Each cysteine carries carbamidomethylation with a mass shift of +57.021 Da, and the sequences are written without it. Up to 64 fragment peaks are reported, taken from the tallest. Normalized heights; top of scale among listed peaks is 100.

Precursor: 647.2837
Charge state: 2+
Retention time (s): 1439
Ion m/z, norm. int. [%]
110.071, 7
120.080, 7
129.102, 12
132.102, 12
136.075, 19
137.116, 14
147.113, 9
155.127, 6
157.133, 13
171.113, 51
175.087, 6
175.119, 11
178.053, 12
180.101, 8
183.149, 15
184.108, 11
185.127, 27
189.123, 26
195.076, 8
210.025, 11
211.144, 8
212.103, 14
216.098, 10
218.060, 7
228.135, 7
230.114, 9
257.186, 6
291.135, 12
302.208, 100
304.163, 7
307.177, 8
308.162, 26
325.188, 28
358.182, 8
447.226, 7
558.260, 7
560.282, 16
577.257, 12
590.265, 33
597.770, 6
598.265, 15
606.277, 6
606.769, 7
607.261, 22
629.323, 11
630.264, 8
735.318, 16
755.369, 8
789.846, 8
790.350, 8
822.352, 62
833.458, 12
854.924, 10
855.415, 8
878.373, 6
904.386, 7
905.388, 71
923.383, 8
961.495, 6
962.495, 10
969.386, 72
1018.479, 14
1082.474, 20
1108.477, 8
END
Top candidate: NPIM(ox)SQCFDR(+10)
ID confidence: 99%
Modified residues: oxidation on M4 and a heavy SILAC label on R10; Formula: C46[13C]6H82N12[15N]4O18S2; Monoisotopic mass: 1292.5517 Da; Error: +0.9 ppm; Share of listed intensity explained: 44%; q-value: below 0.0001; Protein: Unconventional myosin-Ic (MYO1C, O00159); Taxon: Homo sapiens; Observed mass: 1292.553 Da
Peak labels:
mz,ion
120.080,imm F
184.108,a2
185.127,y1
195.076,b2-NH3
212.103,b2
307.177,b3-H2O
308.162,b3-NH3
325.188,b3
358.182,int(PIM(ox))
447.226,y3
590.265,y9++
607.261,y4
735.318,y5
822.352,y6
905.388,y7-CH4SO
969.386,y7
1018.479,y8-CH4SO
1082.474,y8

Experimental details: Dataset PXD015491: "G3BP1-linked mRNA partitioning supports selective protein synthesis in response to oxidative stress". Biological source: Homo sapiens. Protease: trypsin. For these measurements the instrument was Orbitrap Fusion Lumos and fragmentation was done by HCD.